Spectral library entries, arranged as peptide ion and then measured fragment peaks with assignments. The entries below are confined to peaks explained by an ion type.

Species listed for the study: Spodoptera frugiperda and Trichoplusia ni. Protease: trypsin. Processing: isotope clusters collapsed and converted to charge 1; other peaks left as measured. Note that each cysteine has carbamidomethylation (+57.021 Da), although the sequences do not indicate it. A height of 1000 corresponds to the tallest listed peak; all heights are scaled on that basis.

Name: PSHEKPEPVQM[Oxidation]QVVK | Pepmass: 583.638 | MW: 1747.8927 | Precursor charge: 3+
MZ, abundance, assignment
110.072, 1000, H immonium
129.103, 674, y1-H2O+
130.087, 418, y1-NH3+
147.113, 545, y1+
157.097, 327, a2+
169.134, 430, internal PV-CO
185.092, 185, b2+
197.129, 153, internal PV
199.108, 164, internal PE-CO
225.099, 376, internal SH
227.103, 249, internal PE
246.181, 277, y2+
249.098, 105, internal HE-H2O
267.109, 342, internal HE
276.102, 135, internal QM[Oxidation]
304.141, 156, b3-H2O+
322.152, 146, b3+
325.188, 140, internal PVQ
354.141, 256, internal SHE
451.194, 276, b4+
472.766, 188, y8++
556.347, 381, y5-CH4SO+
579.290, 288, b5+
676.341, 104, b6+
684.406, 286, y6-CH4SO+
731.379, 140, y6-NH3+
748.404, 295, y6+
787.373, 121, b7-H2O+
805.386, 424, b7+
817.420, 114, y14-H2O++
847.470, 126, y7+
880.527, 498, y8-CH4SO+
944.524, 320, y8+
973.516, 133, a9+
1001.509, 235, b9+
1106.621, 209, y10-CH4SO+
1129.567, 303, b10+
1170.622, 223, y10+
1276.599, 191, b11+
1340.665, 161, b12-CH4SO+
1404.660, 160, b12+
//
Assignment confidence: confident